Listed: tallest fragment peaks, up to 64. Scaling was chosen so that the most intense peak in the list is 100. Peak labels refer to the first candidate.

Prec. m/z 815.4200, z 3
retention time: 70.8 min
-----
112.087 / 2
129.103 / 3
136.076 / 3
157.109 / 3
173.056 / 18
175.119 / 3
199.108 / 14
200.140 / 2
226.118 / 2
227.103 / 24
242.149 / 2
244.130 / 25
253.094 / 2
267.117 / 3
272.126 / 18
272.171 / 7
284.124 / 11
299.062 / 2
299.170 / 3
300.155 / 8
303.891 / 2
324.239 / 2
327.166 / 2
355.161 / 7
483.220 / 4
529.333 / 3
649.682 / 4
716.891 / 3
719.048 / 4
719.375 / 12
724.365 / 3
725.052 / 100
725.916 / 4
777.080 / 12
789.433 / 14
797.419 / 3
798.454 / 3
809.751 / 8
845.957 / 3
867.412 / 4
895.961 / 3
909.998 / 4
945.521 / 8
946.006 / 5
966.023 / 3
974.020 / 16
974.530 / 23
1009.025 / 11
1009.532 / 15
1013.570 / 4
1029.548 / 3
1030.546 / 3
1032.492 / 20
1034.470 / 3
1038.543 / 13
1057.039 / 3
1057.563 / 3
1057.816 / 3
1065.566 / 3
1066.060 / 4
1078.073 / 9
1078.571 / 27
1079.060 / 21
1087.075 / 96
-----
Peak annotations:
y19^3+: 725.05
y19^2+: 1087.08
y19-NH3^2+: 1078.57
a3: 244.13
internal PE: 227.10
y17^2+ M+1: 974.53
b2: 173.06
b3: 272.13
y17^2+: 974.02
y6: 789.43
internal PT: 199.11
y18^2+: 1038.54
y21^3+: 777.08
internal PEG: 284.12
y19-H2O^2+: 1078.07
parent-NH3^3+: 809.75
y16^2+: 945.52
internal PEGA: 355.16
y2: 272.17
y15^2+: 910.00
internal PEGAQ: 483.22
b9: 867.41
y1-H2O: 157.11
y14^2+: 845.96
y1: 175.12
internal LQG: 299.17
b11-H2O: 1034.47
Y immonium: 136.08
y18-H2O^2+: 1029.55
y12-NH3^2+: 716.89
internal QL: 242.15
R-NH3 immonium: 112.09
Best candidate: DGVPEGAQLQGPVHRNPTYRPR
Conf.: highly likely, 90%
Alternative assignments: n/a
Mods: none
Chemical formula: C105H166N36O32
Monoisotopic mass: 2443.2469 Da
Error: -3.6 ppm
Matched intensity: 75%
From protein: Y-box-binding protein 3 (YBX3, P16989)

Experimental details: Source species: Homo sapiens. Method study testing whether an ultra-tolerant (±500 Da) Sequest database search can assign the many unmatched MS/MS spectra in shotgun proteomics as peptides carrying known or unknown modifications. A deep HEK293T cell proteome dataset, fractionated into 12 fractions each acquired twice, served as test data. The sample: strain: HEK293T; material: cells; method: Q Exactive, data-dependent MS/MS. Proteins were cut into peptides with trypsin. Ion dissociation was performed by HCD.